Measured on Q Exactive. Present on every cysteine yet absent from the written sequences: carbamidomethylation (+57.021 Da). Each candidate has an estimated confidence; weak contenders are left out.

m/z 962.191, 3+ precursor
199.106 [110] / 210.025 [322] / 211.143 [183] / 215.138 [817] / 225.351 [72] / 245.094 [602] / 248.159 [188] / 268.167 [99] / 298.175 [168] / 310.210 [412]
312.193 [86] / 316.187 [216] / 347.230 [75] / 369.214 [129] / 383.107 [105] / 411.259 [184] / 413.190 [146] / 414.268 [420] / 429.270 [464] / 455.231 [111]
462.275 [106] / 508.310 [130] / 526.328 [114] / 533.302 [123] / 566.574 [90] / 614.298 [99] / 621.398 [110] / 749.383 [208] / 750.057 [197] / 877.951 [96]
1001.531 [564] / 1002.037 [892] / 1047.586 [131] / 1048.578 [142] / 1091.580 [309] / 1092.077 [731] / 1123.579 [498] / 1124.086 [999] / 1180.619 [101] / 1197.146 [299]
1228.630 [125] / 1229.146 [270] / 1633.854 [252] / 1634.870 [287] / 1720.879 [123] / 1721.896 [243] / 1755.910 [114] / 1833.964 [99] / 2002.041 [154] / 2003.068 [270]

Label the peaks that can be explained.
215.138 [b2+]; 248.159 [y2+]; 298.175 [LSP internal]; 310.210 [b3-H2O+]; 312.193 [ITP internal]; 316.187 [TIT internal]; 347.230 [y3+]; 369.214 [PALS internal]; 411.259 [b4-H2O+]; 413.190 [PM[Oxidation]PA internal]; 429.270 [b4+]; 455.231 [PIPM[Oxidation] internal]; 508.310 [b5-H2O+]; 526.328 [b5+]; 533.302 [y4+]; 621.398 [b6-H2O+]; 749.383 [y6+]; 1001.531 [y18++]; 1002.037 [y18++ isotope]; 1047.586 [y9+]; 1048.578 [y9+ isotope]; 1091.580 [y20-CH4SO++]; 1092.077 [y20-CH4SO++ isotope]; 1123.579 [y20++]; 1124.086 [y20++ isotope]; 1228.630 [y22++]; 1229.146 [y22++ isotope]; 1633.854 [y14+]; 1634.870 [y14+ isotope]; 1720.879 [y15+]; 1721.896 [y15+ isotope]; 1833.964 [y16+]; 2002.041 [y18+]; 2003.068 [y18+ isotope]

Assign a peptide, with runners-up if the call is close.
1) LTITPIPM[Oxidation]PALSPTMEKGKISEWVTK, 98%

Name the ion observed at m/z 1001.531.
At m/z 1001.531: y18++, corresponding to the last 18 residues (PALSPTMEKGKISEWVTK), charge 2+.

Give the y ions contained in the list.
y2, y3, y4, y6, y9, y14, y15, y16, y18, y20 and y22.

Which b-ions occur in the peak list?
b2, b4 and b5.